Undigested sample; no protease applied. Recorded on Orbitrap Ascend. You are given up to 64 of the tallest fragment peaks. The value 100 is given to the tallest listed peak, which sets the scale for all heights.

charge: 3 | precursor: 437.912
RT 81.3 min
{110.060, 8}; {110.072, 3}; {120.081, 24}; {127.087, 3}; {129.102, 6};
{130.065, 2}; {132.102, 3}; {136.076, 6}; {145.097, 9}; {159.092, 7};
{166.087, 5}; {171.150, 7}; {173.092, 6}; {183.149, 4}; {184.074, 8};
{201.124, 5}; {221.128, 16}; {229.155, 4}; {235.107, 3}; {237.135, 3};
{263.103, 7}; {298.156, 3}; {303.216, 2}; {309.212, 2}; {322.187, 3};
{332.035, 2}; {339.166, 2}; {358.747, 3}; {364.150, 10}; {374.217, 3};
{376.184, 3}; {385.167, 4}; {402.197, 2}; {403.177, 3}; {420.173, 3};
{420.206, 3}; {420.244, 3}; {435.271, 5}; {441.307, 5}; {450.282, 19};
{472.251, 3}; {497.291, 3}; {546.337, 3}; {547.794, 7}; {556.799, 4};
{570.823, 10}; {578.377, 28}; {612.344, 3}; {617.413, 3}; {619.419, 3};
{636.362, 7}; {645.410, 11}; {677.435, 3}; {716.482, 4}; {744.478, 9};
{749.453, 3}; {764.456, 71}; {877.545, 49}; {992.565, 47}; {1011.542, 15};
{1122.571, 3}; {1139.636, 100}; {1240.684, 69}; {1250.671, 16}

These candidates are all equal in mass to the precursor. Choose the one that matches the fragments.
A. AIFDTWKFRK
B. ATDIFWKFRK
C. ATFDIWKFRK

C
In terms of matched b and y ions, the counts are 5 for A, 7 for B and 9 for C.

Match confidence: 99%
Assigned peaks: y(8) at 1139.636, y(5) at 764.456, y(9) at 1240.684, y(6) at 877.545, y(7) at 992.565, y(4) at 578.377, Imm-F at 120.081, y(3) at 450.282, TFD internal at 364.150, a(2) at 145.097, FD internal at 263.103, Imm-W at 159.092, y(1)-H2O at 129.102, b(2) at 173.092, FDI internal at 376.184, FD-CO internal at 235.107, y(5)-NH3²⁺ at 374.217, y(2) at 303.216